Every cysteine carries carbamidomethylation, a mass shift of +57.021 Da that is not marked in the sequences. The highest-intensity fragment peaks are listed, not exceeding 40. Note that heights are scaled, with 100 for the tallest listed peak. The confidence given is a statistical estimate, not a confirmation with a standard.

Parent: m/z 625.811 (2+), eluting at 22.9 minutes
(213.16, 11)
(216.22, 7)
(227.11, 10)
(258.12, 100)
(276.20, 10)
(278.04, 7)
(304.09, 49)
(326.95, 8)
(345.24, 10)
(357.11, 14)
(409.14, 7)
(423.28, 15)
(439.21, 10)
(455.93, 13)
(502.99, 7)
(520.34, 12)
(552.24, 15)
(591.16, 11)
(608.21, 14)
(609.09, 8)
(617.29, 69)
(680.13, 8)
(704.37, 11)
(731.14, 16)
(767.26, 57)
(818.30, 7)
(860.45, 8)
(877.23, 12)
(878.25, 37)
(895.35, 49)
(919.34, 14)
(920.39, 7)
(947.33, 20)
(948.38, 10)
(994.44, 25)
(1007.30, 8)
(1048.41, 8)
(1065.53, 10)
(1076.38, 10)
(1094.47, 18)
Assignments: 216.22 is a(2); 227.11 is b(2)-NH3; 304.09 is y(2); 357.11 is y(6)-H2O++; 520.34 is b(4); 591.16 is b(5); 704.37 is b(6); 731.14 is y(6); 818.30 is b(7); 860.45 is y(7); 919.34 is a(8); 947.33 is b(8); 948.38 is b(8) M+1; 1007.30 is y(8); 1048.41 is a(9); 1076.38 is b(9); 1094.47 is y(9)
Top candidate: RSFEALNEER (confidence 99%)
Modified residues: none; Explained intensity: 31%; Backbone bonds with an ion: 9 of 9; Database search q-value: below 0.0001; Order not shown by the fragments: none

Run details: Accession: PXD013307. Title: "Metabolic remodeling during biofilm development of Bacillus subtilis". This one is from Bacillus subtilis subsp. subtilis NCIB 3610 = ATCC 6051 = DSM 10. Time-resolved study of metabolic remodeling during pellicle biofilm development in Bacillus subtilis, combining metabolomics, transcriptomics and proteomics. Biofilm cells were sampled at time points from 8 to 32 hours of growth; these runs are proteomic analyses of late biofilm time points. Sample details: strain: NCIB 3610; material: pellicle biofilm cells; time: 28 h. Cleaved with trypsin. Which fragmentation method? HCD. Low-resolution MS/MS; allow 0.5 m/z on fragment masses.